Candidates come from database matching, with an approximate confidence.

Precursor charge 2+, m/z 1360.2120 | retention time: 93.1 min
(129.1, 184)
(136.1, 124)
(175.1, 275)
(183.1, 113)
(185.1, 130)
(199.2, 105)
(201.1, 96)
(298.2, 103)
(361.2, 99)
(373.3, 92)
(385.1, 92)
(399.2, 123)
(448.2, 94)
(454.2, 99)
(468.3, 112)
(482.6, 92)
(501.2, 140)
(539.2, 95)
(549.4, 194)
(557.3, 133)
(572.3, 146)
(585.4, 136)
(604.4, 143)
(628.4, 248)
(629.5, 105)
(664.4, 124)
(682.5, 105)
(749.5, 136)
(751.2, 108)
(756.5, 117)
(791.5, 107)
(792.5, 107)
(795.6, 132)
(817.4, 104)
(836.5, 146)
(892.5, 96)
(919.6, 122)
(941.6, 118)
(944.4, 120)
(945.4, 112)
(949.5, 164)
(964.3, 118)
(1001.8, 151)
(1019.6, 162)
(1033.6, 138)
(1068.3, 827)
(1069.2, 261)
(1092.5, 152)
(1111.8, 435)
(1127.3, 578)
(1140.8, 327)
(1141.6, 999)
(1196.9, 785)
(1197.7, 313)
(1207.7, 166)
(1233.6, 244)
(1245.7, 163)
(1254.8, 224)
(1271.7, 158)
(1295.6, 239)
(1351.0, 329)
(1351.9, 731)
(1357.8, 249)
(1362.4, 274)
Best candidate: IVDGLSPLSHLTESSSFLSTVTSVSR
Reliability: confident
Modified residues: none
Chemical formula: C118H195N31O42
Monoisotopic mass: 2718.4076 Da
Precursor mass error: +0.7 ppm
Share of listed intensity explained: 39%
Backbone bonds with an ion: 17 of 25
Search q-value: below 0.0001
Protein match: Microtubule cross-linking factor 1 (Mtcl1, Q3UHU5)
Protein positions: 886-911
Organism: Mus musculus
Neutral mass: 2718.409 Da
Residues whose order the peaks leave open: I1-D3, L11-T12, S14-F17, T20-V21, V24-S25
Marked peaks:
(129.1, 184) [n/a]
(136.1, 124) [n/a]
(175.1, 275) [y1]
(183.1, 113) [n/a]
(185.1, 130) [a2]
(199.2, 105) [n/a]
(201.1, 96) [n/a]
(298.2, 103) [n/a]
(361.2, 99) [y3]
(373.3, 92) [n/a]
(385.1, 92) [b4]
(399.2, 123) [n/a]
(448.2, 94) [y4]
(454.2, 99) [n/a]
(468.3, 112) [n/a]
(482.6, 92) [n/a]
(501.2, 140) [n/a]
(539.2, 95) [n/a]
(549.4, 194) [y5]
(557.3, 133) [a6]
(572.3, 146) [n/a]
(585.4, 136) [b6]
(604.4, 143) [n/a]
(628.4, 248) [n/a]
(629.5, 105) [n/a]
(664.4, 124) [b7-H2O]
(682.5, 105) [b7]
(749.5, 136) [y7]
(751.2, 108) [n/a]
(756.5, 117) [n/a]
(791.5, 107) [n/a]
(792.5, 107) [n/a]
(795.6, 132) [b8]
(817.4, 104) [n/a]
(836.5, 146) [y8]
(892.5, 96) [n/a]
(919.6, 122) [y17^2+]
(941.6, 118) [n/a]
(944.4, 120) [n/a]
(945.4, 112) [n/a]
(949.5, 164) [y9]
(964.3, 118) [n/a]
(1001.8, 151) [n/a]
(1019.6, 162) [b10]
(1033.6, 138) [n/a]
(1068.3, 827) [y20^2+]
(1069.2, 261) [n/a]
(1092.5, 152) [n/a]
(1111.8, 435) [y21^2+]
(1127.3, 578) [n/a]
(1140.8, 327) [n/a]
(1141.6, 999) [n/a]
(1196.9, 785) [y23^2+]
(1197.7, 313) [n/a]
(1207.7, 166) [n/a]
(1233.6, 244) [b12]
(1245.7, 163) [n/a]
(1254.8, 224) [n/a]
(1271.7, 158) [n/a]
(1295.6, 239) [n/a]
(1351.0, 329) [precursor-H2O^2+]
(1351.9, 731) [n/a]
(1357.8, 249) [y13]
(1362.4, 274) [n/a]

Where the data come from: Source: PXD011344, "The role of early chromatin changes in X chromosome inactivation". Source species: Mus musculus. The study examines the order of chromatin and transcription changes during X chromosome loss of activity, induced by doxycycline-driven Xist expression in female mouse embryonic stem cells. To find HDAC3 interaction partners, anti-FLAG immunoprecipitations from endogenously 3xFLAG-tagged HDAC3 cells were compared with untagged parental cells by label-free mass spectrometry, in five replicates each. Nuclear extracts, anti-FLAG M2 magnetic bead IP, on-bead trypsin/LysC digestion, C18 StageTip desalting; nano-LC on 50 cm C18 column, 100 min gradient, Orbitrap Fusion with HCD fragmentation and ion trap MS2; label-free quantification. Sample conditions: strain: TX1072 female embryonic stem cell line or derived clone; material: embryonic stem cell nuclear extract; extract: anti-FLAG immunoprecipitation, on-bead digest. Cleaved with trypsin. Instrument and fragmentation method: Orbitrap Fusion, HCD. Fragment m/z values are accurate only to about 0.5.